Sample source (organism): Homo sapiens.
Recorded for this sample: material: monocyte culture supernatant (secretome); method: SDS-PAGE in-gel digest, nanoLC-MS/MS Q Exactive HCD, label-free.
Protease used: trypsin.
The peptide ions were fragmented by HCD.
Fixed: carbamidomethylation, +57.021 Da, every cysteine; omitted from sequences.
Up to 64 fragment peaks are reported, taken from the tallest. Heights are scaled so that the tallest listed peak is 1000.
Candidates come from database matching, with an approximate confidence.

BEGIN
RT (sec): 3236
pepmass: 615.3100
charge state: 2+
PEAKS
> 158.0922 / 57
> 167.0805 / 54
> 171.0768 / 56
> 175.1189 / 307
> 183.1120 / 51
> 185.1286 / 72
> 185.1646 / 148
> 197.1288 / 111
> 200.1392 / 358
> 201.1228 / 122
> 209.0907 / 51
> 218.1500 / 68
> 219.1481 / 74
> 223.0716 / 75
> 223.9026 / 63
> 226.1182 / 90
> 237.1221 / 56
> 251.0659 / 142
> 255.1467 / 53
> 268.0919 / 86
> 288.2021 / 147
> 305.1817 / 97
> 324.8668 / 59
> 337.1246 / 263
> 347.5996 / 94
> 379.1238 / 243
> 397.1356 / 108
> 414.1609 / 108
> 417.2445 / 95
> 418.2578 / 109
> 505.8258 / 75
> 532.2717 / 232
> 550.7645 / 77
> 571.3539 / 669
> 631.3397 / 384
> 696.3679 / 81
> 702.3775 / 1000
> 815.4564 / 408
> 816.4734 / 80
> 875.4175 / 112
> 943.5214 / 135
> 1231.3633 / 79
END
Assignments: y1 (175.1189); y2 (288.2021); y3 (417.2445); y4 (532.2717); y5 (631.3397); y6 (702.3775); y7 (815.4564); y8 (943.5214); y1-NH3 (158.0922); internal-IA (185.1286)
Proposed peptides:
- (carb)-QN(deam)QIAVDEIR (fair, 65%)
- (carb)-Q(deam)NQIAVDEIR (speculative, 30%)
Source protein: Myeloperoxidase (MPO, P05164); Precursor neutral mass: 1228.605 Da